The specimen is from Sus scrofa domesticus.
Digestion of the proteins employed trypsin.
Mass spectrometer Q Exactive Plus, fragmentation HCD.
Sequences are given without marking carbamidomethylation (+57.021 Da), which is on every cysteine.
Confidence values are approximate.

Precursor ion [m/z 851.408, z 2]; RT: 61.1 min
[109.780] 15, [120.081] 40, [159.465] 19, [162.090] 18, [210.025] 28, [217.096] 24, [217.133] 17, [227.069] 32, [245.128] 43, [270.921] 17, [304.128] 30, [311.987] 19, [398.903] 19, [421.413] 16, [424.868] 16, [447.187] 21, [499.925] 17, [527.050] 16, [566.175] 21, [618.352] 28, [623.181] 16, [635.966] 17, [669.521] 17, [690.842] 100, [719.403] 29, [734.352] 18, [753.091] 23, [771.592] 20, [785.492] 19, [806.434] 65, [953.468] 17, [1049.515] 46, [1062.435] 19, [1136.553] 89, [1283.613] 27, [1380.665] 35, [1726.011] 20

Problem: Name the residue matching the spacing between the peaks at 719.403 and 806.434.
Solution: The match is serine (S): gap 87.031, residue mass 87.032.

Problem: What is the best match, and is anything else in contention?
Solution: FSSPFSDQSTTLQTR (confidence 99%)

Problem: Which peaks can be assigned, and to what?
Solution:
| m/z | ion |
|---|---|
| 120.081 | immonium F |
| 217.096 | b_2-H2O+ |
| 217.133 | int(PF-CO) |
| 245.128 | int(PF) |
| 304.128 | b_3-H2O+ |
| 447.187 | int(PFSD) |
| 618.352 | y_5+ |
| 690.842 | y_12++ |
| 719.403 | y_6+ |
| 734.352 | y_13++ |
| 806.434 | y_7+ |
| 1049.515 | y_9+ |
| 1136.553 | y_10+ |
| 1283.613 | y_11+ |
| 1380.665 | y_12+ |

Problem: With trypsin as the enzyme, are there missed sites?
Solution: None.

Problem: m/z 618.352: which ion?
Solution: That peak, m/z 618.352, is y_5+: the last 5 residues (TLQTR), charge 1+.

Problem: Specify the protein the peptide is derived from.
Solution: Inositol 1,4,5-trisphosphate receptor (ITPR1, A0A8D1A129), residues 1500 to 1514 (not unique: other genes encoding it, 4).